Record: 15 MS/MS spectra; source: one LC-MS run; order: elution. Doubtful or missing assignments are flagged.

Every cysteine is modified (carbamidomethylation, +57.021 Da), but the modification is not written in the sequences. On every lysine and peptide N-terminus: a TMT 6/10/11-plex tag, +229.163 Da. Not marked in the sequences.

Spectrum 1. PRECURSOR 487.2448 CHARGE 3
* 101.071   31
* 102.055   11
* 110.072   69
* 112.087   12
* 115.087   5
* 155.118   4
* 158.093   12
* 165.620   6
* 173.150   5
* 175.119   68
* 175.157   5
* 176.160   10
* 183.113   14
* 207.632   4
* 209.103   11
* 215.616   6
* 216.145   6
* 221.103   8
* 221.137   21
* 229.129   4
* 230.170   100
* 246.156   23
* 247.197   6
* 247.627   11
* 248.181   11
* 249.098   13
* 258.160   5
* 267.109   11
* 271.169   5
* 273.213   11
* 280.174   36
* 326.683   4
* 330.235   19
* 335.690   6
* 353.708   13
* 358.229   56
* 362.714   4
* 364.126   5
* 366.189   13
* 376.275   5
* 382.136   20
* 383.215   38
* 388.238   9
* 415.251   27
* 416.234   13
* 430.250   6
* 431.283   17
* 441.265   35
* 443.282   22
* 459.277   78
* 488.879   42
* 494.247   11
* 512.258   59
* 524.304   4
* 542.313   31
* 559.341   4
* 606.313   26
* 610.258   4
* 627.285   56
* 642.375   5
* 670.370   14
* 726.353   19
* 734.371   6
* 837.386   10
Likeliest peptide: QTM[Oxidation]QVDEHAR, secure
Formula: C56[13C]4H99N18[15N]O21S
Monoisotopic mass: 1458.7088 Da
Intensity explained: 73%
Organism: Mus musculus
Peak assignments: 230.170 (tag ion); 459.277 (b2); 110.072 (imm. H); 175.119 (y1); 512.258 (y4); 627.285 (y5); 358.229 (b1); 383.215 (y3); 441.265 (b2-18); 101.071 (imm. Q); 542.313 (b3-64); 606.313 (b3); 246.156 (y2); 382.136 (internal-DEH); 726.353 (y6); 330.235 (a1); 431.283 (a2); 670.370 (b4-64); 249.098 (internal-EH-18); 366.189 (y3-17); 158.093 (y1-17); 112.087 (imm. R-17); 247.627 (y4-18^2); 494.247 (y4-18); 209.103 (internal-HA); 267.109 (internal-EH); 102.055 (imm. E); 837.386 (y7-17); 734.371 (b4); 364.126 (internal-DEH-18); 610.258 (y5-17); 229.129 (y2-17)

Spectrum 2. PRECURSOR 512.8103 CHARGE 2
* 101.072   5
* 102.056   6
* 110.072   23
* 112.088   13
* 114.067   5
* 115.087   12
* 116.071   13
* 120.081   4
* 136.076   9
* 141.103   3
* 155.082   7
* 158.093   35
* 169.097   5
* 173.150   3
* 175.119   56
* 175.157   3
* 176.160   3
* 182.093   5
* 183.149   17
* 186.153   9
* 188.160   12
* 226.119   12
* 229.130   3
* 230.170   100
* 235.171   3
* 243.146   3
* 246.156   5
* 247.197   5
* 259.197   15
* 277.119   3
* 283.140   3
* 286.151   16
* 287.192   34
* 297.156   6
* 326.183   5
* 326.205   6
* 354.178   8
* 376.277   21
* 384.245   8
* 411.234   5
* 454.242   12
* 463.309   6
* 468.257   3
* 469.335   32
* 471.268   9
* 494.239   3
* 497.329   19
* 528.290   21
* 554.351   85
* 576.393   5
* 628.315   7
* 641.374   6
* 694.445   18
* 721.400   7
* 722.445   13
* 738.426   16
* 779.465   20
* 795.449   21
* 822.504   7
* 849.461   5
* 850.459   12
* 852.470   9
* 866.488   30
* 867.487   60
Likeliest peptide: GPIGPAGAR, secure
Formula: C42[13C]4H78N13[15N]O12
Monoisotopic mass: 1023.6028 Da
Intensity explained: 62%
Organism: Mus musculus
Peak assignments: 230.170 (tag ion); 554.351 (b4); 175.119 (y1); 158.093 (y1-17); 287.192 (b1); 469.335 (a3); 528.290 (y6); 779.465 (b7); 497.329 (b3); 694.445 (a6); 738.426 (y8); 286.151 (y3-17); 259.197 (a1); 112.088 (imm. R-17); 722.445 (b6); 454.242 (y5-17); 226.119 (internal-GPA); 471.268 (y5); 384.245 (b2); 721.400 (y8-17); 155.082 (internal-GP); 297.156 (internal-PAGA); 641.374 (y7); 169.097 (internal-PA); 246.156 (y2); 229.130 (y2-17); 141.103 (internal-PA-28); 283.140 (internal-GPAG)

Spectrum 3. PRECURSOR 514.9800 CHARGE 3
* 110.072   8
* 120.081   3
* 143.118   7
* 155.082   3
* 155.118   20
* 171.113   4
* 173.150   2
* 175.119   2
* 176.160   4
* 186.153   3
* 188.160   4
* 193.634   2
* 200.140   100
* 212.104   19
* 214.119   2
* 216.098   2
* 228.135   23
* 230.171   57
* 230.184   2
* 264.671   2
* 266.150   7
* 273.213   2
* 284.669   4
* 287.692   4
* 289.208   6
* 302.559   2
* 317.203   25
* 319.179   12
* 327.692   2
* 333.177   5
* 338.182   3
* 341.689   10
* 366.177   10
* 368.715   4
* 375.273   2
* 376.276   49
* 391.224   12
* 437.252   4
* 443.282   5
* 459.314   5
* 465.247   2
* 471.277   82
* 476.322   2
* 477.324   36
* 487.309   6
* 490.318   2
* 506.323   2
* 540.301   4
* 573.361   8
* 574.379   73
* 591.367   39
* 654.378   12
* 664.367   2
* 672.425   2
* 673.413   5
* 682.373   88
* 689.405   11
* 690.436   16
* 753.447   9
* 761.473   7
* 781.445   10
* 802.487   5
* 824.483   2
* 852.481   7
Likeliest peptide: SPGPNVAVNTK via the M+1 peak, probable
Formula: C62[13C]8H118N16[15N]2O20
Monoisotopic mass: 1540.8979 Da
Intensity explained: 60%
Organism: Mus musculus
Peak assignments: 682.373 (b5); 471.277 (b3); 230.171 (tag ion); 376.276 (y1); 591.367 (y3); 477.324 (y2); 317.203 (b1); 212.104 (internal-PN); 690.436 (y4); 654.378 (a5); 366.177 (internal-PGPN); 781.445 (b6); 753.447 (a6); 573.361 (y3-18); 143.118 (internal-VA-28); 852.481 (b7); 761.473 (y5); 289.208 (a1); 443.282 (a3); 459.314 (y2-18); 673.413 (y4-17); 171.113 (internal-VA); 155.082 (internal-PG); 672.425 (y4-18); 664.367 (b5-18); 824.483 (a7); 465.247 (internal-PGPNV); 214.119 (internal-NV); 216.098 (internal-NT)

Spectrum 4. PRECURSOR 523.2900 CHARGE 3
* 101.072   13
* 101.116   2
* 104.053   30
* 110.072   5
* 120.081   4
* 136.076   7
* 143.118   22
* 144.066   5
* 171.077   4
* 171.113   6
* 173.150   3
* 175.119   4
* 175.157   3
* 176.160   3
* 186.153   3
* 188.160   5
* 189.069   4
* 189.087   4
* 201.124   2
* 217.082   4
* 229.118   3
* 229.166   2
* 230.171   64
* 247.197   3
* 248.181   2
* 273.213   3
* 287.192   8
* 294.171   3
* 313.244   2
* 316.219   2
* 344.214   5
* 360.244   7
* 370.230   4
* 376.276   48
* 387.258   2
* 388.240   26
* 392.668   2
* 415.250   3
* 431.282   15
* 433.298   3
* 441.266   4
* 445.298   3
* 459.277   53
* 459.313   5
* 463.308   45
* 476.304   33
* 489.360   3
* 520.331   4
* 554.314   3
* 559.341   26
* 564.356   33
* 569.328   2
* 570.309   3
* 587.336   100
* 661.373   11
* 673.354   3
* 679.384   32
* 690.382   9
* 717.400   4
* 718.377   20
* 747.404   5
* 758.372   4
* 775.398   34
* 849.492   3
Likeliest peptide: GTAQMGIDTSK via the M+1 peak, probable
Formula: C60[13C]8H117N15[15N]2O22S
Monoisotopic mass: 1565.8489 Da
Intensity explained: 83%
Organism: Mus musculus
Peak assignments: 587.336 (b4); 230.171 (tag ion); 459.277 (b3); 376.276 (y1); 463.308 (y2); 775.398 (b6); 564.356 (y3); 679.384 (y4); 104.053 (imm. M); 388.240 (b2); 559.341 (a4); 143.118 (internal-GI-28); 718.377 (b5); 431.282 (a3); 101.072 (imm. Q); 661.373 (y4-18); 690.382 (a5); 287.192 (b1); 360.244 (a2); 171.113 (internal-GI); 747.404 (a6); 758.372 (b6-17); 171.077 (internal-TS-18); 189.087 (internal-TS); 189.069 (internal-MG); 217.082 (internal-DT); 441.266 (b3-18); 370.230 (b2-18); 229.118 (internal-ID); 570.309 (b4-17); 849.492 (y6); 445.298 (y2-18); 569.328 (b4-18); 201.124 (internal-ID-28)

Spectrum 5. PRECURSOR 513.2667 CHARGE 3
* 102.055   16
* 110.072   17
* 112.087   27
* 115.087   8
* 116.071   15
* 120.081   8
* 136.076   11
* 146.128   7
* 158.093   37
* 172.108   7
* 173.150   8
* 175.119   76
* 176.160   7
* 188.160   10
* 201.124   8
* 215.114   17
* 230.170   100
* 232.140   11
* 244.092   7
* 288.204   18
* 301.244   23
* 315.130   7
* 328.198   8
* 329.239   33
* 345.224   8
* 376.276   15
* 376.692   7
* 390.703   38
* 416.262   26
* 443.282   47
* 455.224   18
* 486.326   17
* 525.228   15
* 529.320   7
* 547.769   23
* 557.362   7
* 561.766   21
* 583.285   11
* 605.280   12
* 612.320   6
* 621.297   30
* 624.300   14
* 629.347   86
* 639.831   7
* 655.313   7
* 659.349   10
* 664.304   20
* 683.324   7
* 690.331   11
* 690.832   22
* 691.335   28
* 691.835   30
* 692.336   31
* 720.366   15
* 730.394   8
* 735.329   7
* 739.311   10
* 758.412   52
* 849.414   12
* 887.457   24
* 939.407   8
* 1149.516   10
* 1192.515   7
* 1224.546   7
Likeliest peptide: VNADEVGGEALGR with a sodium ion in place of a proton (+21.982 Da) (unlocalised), probable
Peak assignments: 230.170 (tag ion); 175.119 (y1); 758.412 (y8); 443.282 (b2); 158.093 (y1-17); 329.239 (b1); 112.087 (imm. R-17); 416.262 (y4); 887.457 (y9); 301.244 (a1); 486.326 (a3); 215.114 (y2-17); 102.055 (imm. E); 605.280 (y12^2); 232.140 (y2); 659.349 (y7); 345.224 (y3); 328.198 (y3-17); 315.130 (internal-GGEA); 1192.515 (y12-17); 244.092 (internal-GGE)

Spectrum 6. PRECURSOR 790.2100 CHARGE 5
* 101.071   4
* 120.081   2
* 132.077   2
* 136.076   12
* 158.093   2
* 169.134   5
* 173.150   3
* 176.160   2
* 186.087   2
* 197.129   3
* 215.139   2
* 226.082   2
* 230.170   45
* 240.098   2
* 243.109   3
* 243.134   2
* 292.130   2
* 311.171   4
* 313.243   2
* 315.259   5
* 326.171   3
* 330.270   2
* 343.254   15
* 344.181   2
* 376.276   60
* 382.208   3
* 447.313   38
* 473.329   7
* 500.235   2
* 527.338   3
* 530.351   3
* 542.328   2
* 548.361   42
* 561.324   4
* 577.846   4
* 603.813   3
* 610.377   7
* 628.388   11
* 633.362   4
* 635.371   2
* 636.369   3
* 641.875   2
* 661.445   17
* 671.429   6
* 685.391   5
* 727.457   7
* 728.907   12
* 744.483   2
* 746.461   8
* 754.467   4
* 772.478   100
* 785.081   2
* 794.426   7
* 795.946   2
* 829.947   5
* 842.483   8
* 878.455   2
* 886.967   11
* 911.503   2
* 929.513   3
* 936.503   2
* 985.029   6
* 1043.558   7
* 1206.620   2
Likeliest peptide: IPSTVDSNYQQSSVNQPVNAMSSQAANARPTPK via the M+1 peak, uncertain or IPSTVDSNYQQSSVN[Deamidated]QPVNAMSSQAANARPTPK, outside chance or IPSTVDSNYQQ[Deamidated]SSVNQPVNAMSSQAANARPTPK, outside chance or IPSTVDSNYQQSSVNQ[Deamidated]PVNAMSSQAANARPTPK, outside chance
A deamidated peptide is hard to tell from a heavier isotope of the unmodified one.
Organism: Mus musculus
Peak assignments (best match): 376.276 (y1); 230.170 (tag ion); 343.254 (b1); 728.907 (y12^2); 136.076 (imm. Y); 886.967 (y15^2); 628.388 (b4); 842.483 (b6); 794.426 (y13^2); 1043.558 (b8); 610.377 (b4-18); 727.457 (b5); 473.329 (y2); 671.429 (y4); 985.029 (y17^2); 829.947 (y14^2); 685.391 (y11^2); 315.259 (a1); 633.362 (y10-17^2); 311.171 (internal-PVN); 577.846 (y9^2); 101.071 (imm. Q); 382.208 (internal-PVNA); 929.513 (b7); 527.338 (b3); 542.328 (y8^2); 641.875 (y10^2); 1206.620 (b9); 878.455 (y15-17^2); 936.503 (y16^2); 500.235 (internal-PSTVD); 911.503 (b7-18)

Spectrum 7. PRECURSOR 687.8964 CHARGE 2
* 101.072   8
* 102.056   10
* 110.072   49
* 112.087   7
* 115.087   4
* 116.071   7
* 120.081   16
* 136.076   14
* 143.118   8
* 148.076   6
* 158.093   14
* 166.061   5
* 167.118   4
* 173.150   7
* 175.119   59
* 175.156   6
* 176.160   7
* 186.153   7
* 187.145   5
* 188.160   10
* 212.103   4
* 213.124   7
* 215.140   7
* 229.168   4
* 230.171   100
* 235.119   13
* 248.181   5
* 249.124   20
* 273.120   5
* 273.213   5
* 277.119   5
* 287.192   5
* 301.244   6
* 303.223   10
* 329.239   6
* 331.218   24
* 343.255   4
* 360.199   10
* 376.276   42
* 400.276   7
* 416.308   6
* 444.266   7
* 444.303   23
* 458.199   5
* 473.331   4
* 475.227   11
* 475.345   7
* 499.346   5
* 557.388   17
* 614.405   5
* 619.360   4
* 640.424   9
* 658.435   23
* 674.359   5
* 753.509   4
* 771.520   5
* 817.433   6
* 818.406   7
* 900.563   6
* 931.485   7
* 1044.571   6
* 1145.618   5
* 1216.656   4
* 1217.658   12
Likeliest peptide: TLLTIENAN[Deamidated]R, probable or TLLTIEN[Deamidated]ANR, outside chance
The site of the modification is ambiguous.
Formula: C56[13C]4H104N15[15N]O20
Monoisotopic mass: 1373.7717 Da
Intensity explained: 49%
Organism: Mus musculus
Peak assignments (best match): 230.171 (tag ion); 175.119 (y1); 331.218 (b1); 658.435 (b4); 444.303 (b2); 557.388 (b3); 158.093 (y1-17); 475.227 (y4); 303.223 (a1); 102.056 (imm. E); 640.424 (b4-18); 818.406 (y7); 931.485 (y8); 112.087 (imm. R-17); 1044.571 (y9); 416.308 (a2); 900.563 (b6); 458.199 (y4-17); 273.120 (y2-17); 771.520 (b5); 753.509 (b5-18)

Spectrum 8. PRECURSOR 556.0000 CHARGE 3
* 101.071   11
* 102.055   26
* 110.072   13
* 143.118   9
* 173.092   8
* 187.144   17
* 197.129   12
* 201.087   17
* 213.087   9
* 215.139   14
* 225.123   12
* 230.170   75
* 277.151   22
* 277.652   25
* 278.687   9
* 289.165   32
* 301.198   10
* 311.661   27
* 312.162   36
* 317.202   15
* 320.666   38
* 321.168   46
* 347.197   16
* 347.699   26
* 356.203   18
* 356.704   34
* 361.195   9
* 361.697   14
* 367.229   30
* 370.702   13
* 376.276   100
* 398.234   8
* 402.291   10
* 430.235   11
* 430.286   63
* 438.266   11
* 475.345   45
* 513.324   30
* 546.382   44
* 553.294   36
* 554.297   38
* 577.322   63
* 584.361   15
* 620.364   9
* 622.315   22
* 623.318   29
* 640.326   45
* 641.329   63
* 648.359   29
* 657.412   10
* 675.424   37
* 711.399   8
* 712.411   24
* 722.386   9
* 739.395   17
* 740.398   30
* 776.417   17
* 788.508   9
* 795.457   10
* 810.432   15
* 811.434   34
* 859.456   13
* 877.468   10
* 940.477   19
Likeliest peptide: SLM[Oxidation]AQTLEAVK via the M+1 peak, secure
Formula: C67[13C]8H131N15[15N]2O22S
Monoisotopic mass: 1663.9584 Da
Intensity explained: 40%
Organism: Mus musculus
Peak assignments: 376.276 (y1); 230.170 (tag ion); 577.322 (b3); 430.286 (b2); 475.345 (y2); 546.382 (y3); 675.424 (y4); 513.324 (b3-64); 648.359 (b4); 102.055 (imm. E); 776.417 (b5); 317.202 (b1); 584.361 (b4-64); 859.456 (b6-18); 101.071 (imm. Q); 402.291 (a2); 877.468 (b6); 657.412 (y4-18); 788.508 (y5); 620.364 (a4)

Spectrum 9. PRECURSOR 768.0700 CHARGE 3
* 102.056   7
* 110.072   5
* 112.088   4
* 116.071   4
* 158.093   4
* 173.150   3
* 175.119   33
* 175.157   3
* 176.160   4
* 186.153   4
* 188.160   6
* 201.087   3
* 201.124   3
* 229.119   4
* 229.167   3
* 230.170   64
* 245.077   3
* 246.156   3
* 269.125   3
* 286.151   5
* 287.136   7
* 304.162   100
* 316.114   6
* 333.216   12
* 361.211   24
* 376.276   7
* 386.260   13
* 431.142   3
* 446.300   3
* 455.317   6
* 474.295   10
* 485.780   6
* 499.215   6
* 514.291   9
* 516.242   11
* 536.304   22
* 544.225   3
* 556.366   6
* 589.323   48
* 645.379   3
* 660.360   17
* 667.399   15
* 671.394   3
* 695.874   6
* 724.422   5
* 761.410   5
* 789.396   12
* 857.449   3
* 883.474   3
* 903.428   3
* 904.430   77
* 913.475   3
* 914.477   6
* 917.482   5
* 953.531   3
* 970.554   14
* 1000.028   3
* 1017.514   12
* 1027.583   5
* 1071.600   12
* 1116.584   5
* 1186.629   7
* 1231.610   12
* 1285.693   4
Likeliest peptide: MLDAEDIVN[Deamidated]TPKPDER, secure
Formula: C93[13C]8H166N22[15N]2O34S
Monoisotopic mass: 2301.1928 Da
Intensity explained: 85%
Organism: Mus musculus
Peak assignments: 304.162 (y2); 904.430 (b6); 230.170 (tag ion); 589.323 (b3); 175.119 (y1); 361.211 (b1); 536.304 (y7^2); 660.360 (b4); 667.399 (internal-PKPD); 970.554 (y6); 1231.610 (b9); 1017.514 (b7); 333.216 (a1); 1071.600 (y7); 789.396 (b5); 516.242 (y4); 474.295 (b2); 287.136 (y2-17); 1186.629 (y8); 102.056 (imm. E); 455.317 (internal-PK); 499.215 (y4-17); 316.114 (internal-DAE); 556.366 (internal-TPK); 485.780 (y6^2); 761.410 (a5); 1116.584 (b8); 286.151 (y2-18); 229.119 (internal-LD); 1285.693 (y9); 158.093 (y1-17); 112.088 (imm. R-17); 431.142 (internal-DAED); 953.531 (y6-17); 671.394 (internal-N[Deamidated]TPK); 201.124 (internal-LD-28); 245.077 (internal-ED); 446.300 (a2); 1000.028 (b14^2); 857.449 (y13^2); 201.087 (internal-AE)

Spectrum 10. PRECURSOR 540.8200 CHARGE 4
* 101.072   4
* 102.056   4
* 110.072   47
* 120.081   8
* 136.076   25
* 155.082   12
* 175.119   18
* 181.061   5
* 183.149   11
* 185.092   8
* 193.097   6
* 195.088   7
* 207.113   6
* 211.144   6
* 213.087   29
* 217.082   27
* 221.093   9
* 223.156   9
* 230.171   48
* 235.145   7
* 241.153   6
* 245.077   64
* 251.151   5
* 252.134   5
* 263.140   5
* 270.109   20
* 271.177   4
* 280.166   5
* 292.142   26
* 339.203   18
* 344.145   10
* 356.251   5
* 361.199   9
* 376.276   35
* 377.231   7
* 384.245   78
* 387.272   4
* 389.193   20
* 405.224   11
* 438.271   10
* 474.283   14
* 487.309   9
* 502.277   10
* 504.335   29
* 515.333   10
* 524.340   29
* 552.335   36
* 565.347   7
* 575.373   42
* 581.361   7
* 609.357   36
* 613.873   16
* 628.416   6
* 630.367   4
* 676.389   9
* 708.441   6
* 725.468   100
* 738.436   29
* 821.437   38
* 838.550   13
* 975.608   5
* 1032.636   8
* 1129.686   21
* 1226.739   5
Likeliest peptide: PGPAGPDLPPGHIPIQVIR, secure
Formula: C97[13C]4H163N26[15N]O25
Monoisotopic mass: 2159.2418 Da
Intensity explained: 68%
Organism: Mus musculus
Peak assignments: 725.468 (y6); 384.245 (b2); 230.171 (tag ion); 110.072 (imm. H); 821.437 (b7); 552.335 (b4); 609.357 (b5); 213.087 (internal-PD); 524.340 (a4); 292.142 (internal-PGH); 1129.686 (y10); 270.109 (internal-GPD); 389.193 (internal-PPGH); 339.203 (internal-PIQ); 175.119 (y1); 613.873 (y11^2); 838.550 (y7); 155.082 (internal-GP); 183.149 (internal-LP-28); 405.224 (internal-PGHI); 502.277 (internal-PPGHI); 515.333 (y4); 438.271 (internal-PIQV); 223.156 (internal-HI-28); 1032.636 (y9); 185.092 (internal-PD-28); 377.231 (y10^3); 581.361 (a5); 195.088 (internal-GH); 565.347 (y10^2); 628.416 (y5); 708.441 (y6-17); 211.144 (internal-LP); 251.151 (internal-HI); 252.134 (internal-PPG); 1226.739 (y11); 356.251 (a2); 975.608 (y8); 101.072 (imm. Q); 387.272 (y3); 271.177 (y2-17)

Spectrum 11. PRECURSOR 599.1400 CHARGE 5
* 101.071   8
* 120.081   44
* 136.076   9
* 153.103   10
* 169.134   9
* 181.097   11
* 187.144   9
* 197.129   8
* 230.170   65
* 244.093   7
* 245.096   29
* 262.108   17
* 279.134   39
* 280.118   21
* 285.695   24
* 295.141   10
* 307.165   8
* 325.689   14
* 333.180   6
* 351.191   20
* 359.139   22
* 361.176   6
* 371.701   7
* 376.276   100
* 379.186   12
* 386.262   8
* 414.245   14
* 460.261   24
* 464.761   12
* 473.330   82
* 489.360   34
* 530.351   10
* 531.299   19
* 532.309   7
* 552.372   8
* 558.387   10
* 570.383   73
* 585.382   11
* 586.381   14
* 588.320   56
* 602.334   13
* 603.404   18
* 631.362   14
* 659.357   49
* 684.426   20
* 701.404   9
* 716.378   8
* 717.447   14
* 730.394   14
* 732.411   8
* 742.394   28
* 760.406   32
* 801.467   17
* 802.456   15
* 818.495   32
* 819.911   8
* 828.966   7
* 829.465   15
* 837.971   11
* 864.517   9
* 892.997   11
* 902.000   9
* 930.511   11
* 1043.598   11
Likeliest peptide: TEAGATLTVKEDQIFPM[Oxidation]NPPK via the M+1 peak, probable or TEAGATLTVKEDQIFP[Oxidation]MNPPK via the M+1 peak, outside chance
The site of the modification is ambiguous.
Formula: C125[13C]12H223N28[15N]3O40S
Monoisotopic mass: 2989.6403 Da
Intensity explained: 66%
Organism: Mus musculus
Peak assignments (best match): 376.276 (y1); 473.330 (y2); 570.383 (y3); 230.170 (tag ion); 588.320 (b4); 659.357 (b5); 120.081 (imm. F); 760.406 (b6); 245.096 (internal-PM[Oxidation]); 742.394 (b6-18); 460.261 (b2); 285.695 (y3^2); 359.139 (internal-PM[Oxidation]N); 684.426 (y4); 531.299 (b3); 829.465 (b12-17^2); 730.394 (internal-KEDQ); 631.362 (a5); 586.381 (internal-VKE); 602.334 (internal-KED); 464.761 (y6^2); 892.997 (b13-18^2); 837.971 (b12^2); 864.517 (y6-64); 701.404 (internal-VKED); 902.000 (b13^2); 552.372 (y3-18); 101.071 (imm. Q); 732.411 (a6); 716.378 (y10^2); 828.966 (b12-18^2); 244.093 (internal-DQ)

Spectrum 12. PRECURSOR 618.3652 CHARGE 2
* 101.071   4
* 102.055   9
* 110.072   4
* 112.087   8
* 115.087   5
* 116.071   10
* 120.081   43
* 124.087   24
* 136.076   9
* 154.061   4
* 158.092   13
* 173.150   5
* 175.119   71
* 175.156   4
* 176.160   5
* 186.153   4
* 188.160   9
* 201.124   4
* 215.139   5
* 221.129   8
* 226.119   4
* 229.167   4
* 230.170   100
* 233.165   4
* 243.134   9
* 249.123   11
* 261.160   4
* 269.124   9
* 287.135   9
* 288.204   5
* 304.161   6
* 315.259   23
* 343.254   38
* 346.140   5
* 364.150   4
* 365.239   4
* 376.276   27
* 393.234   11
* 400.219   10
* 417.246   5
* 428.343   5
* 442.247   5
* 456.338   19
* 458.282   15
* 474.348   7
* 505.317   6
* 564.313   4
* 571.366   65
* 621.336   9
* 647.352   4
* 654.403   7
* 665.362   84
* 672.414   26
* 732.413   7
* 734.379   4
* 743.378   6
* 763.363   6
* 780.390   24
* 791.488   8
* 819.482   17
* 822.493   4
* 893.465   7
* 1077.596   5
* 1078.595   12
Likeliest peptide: LLN[Deamidated]TFLER, secure
Formula: C54[13C]4H95N12[15N]O16
Monoisotopic mass: 1234.7124 Da
Intensity explained: 73%
Organism: Mus musculus
Peak assignments: 230.170 (tag ion); 665.362 (y5); 175.119 (y1); 571.366 (b3); 120.081 (imm. F); 343.254 (b1); 672.414 (b4); 780.390 (y6); 315.259 (a1); 456.338 (b2); 819.482 (b5); 158.092 (y1-17); 249.123 (internal-TF); 400.219 (y3-17); 287.135 (y2-17); 243.134 (internal-LE); 102.055 (imm. E); 791.488 (a5); 221.129 (internal-TF-28); 112.087 (imm. R-17); 654.403 (b4-18); 763.363 (y6-17); 304.161 (y2); 215.139 (internal-LE-28); 346.140 (internal-N[Deamidated]TF-18); 417.246 (y3); 428.343 (a2); 564.313 (y4); 364.150 (internal-N[Deamidated]TF); 261.160 (internal-FL); 233.165 (internal-FL-28); 647.352 (y5-18)

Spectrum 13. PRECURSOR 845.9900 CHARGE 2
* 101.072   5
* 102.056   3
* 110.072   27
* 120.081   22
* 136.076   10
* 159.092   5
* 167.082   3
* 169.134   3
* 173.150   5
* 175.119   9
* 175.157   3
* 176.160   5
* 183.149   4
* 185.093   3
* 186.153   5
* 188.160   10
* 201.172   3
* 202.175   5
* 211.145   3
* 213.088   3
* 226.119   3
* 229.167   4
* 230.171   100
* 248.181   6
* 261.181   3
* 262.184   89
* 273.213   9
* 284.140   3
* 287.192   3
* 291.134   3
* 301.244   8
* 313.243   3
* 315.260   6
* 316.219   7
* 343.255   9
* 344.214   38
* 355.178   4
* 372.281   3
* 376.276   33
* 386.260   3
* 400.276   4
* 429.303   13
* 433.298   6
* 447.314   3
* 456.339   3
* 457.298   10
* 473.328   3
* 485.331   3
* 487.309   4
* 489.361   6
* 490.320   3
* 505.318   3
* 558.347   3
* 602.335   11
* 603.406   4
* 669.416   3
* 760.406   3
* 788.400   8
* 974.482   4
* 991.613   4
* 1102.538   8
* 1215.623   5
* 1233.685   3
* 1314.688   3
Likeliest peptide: NIPWAFENIK via the M+1 peak, probable or NLDLSWNELK via the M+1 peak, outside chance
More than one sequence is compatible with the scan.
Formula: C75[13C]8H126N16[15N]2O19
Monoisotopic mass: 1688.9656 Da
Intensity explained: 42%
Organism: Mus musculus
Peak assignments (best match): 230.171 (tag ion); 344.214 (b1); 376.276 (y1); 120.081 (imm. F); 429.303 (a2); 457.298 (b2); 316.219 (a1); 489.361 (y2); 159.092 (imm. W); 603.406 (y3); 355.178 (internal-PWA); 1233.685 (y8); 102.056 (imm. E)

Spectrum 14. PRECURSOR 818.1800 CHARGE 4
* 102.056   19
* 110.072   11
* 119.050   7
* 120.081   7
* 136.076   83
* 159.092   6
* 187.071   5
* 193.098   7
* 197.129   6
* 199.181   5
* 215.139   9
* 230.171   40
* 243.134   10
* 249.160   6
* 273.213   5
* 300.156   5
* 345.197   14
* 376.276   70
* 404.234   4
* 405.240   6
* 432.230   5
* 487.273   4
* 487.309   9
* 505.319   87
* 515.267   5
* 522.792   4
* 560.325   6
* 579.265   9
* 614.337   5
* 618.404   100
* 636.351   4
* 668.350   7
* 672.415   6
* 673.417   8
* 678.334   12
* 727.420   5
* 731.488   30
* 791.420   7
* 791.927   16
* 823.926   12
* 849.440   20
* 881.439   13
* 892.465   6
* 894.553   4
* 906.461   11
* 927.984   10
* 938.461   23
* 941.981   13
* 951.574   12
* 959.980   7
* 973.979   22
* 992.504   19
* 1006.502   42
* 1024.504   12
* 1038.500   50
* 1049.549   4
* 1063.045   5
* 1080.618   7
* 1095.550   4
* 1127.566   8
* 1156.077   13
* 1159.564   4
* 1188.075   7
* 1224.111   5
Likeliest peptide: DSM[Oxidation]VLTWTRPVDDGGAEIEGYILEK via the M+1 peak, secure
Formula: C139[13C]8H232N32[15N]2O47S
Monoisotopic mass: 3267.6739 Da
Intensity explained: 72%
Organism: Mus musculus
Peak assignments: 618.404 (y3); 505.319 (y2); 136.076 (imm. Y); 376.276 (y1); 1038.500 (b17^2); 230.171 (tag ion); 731.488 (y4); 938.461 (b15^2); 973.979 (b16^2); 102.056 (imm. E); 345.197 (b1); 881.439 (b13^2); 823.926 (b12^2); 951.574 (y6); 678.334 (b4); 243.134 (internal-EI); 215.139 (internal-LT); 579.265 (b3); 487.309 (y2-18); 791.420 (b5); 668.350 (b9^2); 1188.075 (b20^2); 1080.618 (y7); 892.465 (b6); 159.092 (imm. W); 197.129 (internal-PV); 614.337 (b4-64); 727.420 (b5-64); 432.230 (b2); 187.071 (internal-EG); 515.267 (b3-64); 300.156 (internal-IEG); 404.234 (a2); 894.553 (y5); 1159.564 (b19^2)

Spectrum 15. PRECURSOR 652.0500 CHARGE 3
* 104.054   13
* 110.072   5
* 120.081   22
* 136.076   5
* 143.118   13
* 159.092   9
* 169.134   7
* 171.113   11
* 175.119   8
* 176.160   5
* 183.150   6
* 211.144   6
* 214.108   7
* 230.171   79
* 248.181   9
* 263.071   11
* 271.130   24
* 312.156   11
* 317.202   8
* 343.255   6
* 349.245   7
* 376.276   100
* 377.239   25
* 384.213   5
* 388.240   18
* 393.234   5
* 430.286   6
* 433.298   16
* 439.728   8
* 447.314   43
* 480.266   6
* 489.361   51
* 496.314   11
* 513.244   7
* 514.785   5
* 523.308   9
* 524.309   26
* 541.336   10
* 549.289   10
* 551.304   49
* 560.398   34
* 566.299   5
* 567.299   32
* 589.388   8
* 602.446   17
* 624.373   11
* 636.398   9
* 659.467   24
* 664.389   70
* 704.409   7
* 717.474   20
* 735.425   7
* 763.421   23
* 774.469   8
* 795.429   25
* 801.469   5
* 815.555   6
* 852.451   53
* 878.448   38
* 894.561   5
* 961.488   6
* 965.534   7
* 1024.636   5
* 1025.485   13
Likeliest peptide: YSSPVDM[Oxidation]LGVVLAK via the M+1 peak, secure
Formula: C83[13C]8H151N17[15N]2O25S
Monoisotopic mass: 1952.1058 Da
Intensity explained: 41%
Organism: Mus musculus
Peak assignments: 376.276 (y1); 230.171 (tag ion); 447.314 (y2); 878.448 (b6); 560.398 (y3); 567.299 (b3); 659.467 (y4); 763.421 (b5); 104.054 (imm. M); 1025.485 (b7); 312.156 (internal-PVD); 549.289 (b3-18); 735.425 (a5); 430.286 (y2-17); 815.555 (y6); 961.488 (b7-64); 480.266 (b2); 136.076 (imm. Y); 393.234 (b1)

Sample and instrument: The sample is from Mus musculus. The proteins had been digested by trypsin. Measured on Q Exactive HF.